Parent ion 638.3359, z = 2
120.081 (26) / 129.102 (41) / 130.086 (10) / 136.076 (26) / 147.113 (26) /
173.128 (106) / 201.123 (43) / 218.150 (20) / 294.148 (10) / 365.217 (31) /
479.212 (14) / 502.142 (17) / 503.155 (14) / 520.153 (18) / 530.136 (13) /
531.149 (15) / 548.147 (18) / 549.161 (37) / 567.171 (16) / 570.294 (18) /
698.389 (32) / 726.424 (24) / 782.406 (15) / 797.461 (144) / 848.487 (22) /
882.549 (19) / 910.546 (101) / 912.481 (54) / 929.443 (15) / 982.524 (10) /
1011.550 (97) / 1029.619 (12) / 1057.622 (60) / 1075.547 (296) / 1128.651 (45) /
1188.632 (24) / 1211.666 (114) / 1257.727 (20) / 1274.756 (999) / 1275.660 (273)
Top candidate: SIYDVKYLM[Oxidation]K (99%)
PTMs: oxidation on M9 | Elemental formula: C59H94N12O17S | Precursor error: -0.6 ppm | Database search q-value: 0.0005 | Observed mass: 1274.657 Da
Peak assignments:
147.113 → y1
294.148 → y2
570.294 → y4
698.389 → y5
797.461 → y6
912.481 → y7
1075.547 → y8
1188.632 → y9
201.123 → b2
479.212 → b4
982.524 → b8
129.102 → y1-H2O
130.086 → y1-NH3
848.487 → y7-CH4SO
1011.550 → y8-CH4SO
173.128 → a2
1275.660 → precursor
136.076 → immonium Y

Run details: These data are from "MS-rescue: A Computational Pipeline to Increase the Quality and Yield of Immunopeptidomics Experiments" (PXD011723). Species sampled: Homo sapiens. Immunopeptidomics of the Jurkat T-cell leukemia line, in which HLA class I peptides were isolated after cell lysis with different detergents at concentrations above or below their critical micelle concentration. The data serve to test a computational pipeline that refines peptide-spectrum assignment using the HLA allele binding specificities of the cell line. Sample conditions: strain: Jurkat; material: cells; health: T-cell acute lymphoblastic leukemia; treatment: lysis with Triton X-100; dose: 0.113% (w/v); detergent concentration: high relative to critical micelle concentration; extract: HLA class I immunoprecipitation (W6/32); fraction: pooled odd fractions. Take into account that no protease digestion was applied to these peptides. The mass spectrometer used for acquisition was Orbitrap Fusion Lumos.